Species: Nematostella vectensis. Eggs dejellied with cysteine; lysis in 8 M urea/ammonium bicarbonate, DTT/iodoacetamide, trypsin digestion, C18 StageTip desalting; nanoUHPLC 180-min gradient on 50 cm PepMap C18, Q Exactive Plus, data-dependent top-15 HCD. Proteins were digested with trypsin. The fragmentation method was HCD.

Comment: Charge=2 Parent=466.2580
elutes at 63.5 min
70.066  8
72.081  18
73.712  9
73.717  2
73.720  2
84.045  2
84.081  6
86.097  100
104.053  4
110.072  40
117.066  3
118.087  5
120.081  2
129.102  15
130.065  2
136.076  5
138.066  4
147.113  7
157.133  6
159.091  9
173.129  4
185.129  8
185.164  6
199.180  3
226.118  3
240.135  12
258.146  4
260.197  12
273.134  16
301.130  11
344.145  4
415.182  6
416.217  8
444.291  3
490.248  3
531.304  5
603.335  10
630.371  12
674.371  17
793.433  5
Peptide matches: {"GSIAIDDIK": "firm"}
Molecular formula: C40H70N10O15
Theoretical neutral mass: 930.5022 Da
Matched intensity: 54%
Cleavages seen: 5 of 8
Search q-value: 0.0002
Protein: Uncharacterized protein (NEMVEDRAFT_v1g198667, A7RL30)
Organism: Nematostella vectensis
Precursor neutral mass: 930.501 Da
Residues whose order the peaks leave open: G1-I3
Ion assignments: y1 (147.11) | y2 (260.20) | y4 (490.25) | y5 (603.34) | y6 (674.37) | b3 (258.15) | y1-H2O (129.10) | b3-H2O (240.14) | a2 (117.07) | int. IA-CO (157.13) | int. IA (185.13) | int. IDD (344.15) | int. AIDD (415.18) | imm(K-NH3) (84.08) | imm(L/I) (86.10)